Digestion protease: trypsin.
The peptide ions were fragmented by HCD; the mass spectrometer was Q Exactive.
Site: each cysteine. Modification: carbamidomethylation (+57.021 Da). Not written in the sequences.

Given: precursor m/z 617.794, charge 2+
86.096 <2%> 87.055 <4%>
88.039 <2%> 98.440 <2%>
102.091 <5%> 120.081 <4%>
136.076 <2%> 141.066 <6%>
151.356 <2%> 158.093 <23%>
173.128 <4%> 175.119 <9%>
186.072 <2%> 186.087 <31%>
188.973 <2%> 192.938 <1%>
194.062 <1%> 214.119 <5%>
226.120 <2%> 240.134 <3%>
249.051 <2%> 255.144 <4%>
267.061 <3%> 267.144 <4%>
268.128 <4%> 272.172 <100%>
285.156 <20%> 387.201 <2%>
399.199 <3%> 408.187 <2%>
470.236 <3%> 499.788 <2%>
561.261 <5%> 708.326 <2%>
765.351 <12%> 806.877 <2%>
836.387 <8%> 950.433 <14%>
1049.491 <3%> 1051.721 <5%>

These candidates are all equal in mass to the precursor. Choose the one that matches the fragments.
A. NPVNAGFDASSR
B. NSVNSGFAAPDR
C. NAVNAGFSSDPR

Choose C, NAVNAGFSSDPR. Matched fragment ions of the b and y series: 1 for A, 2 for B and 13 for C.

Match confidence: 99%
Peak labels:
mz,ion
175.12,y1+
272.17,y2+
387.20,y3+
561.26,y5+
708.33,y6+
765.35,y7+
836.39,y8+
950.43,y9+
1049.49,y10+
186.09,b2+
285.16,b3+
399.20,b4+
470.24,b5+
255.14,y2-NH3+
267.14,b3-H2O+
268.13,b3-NH3+
87.06,a1+
158.09,a2+
214.12,internal-VN
88.04,imm. D
120.08,imm. F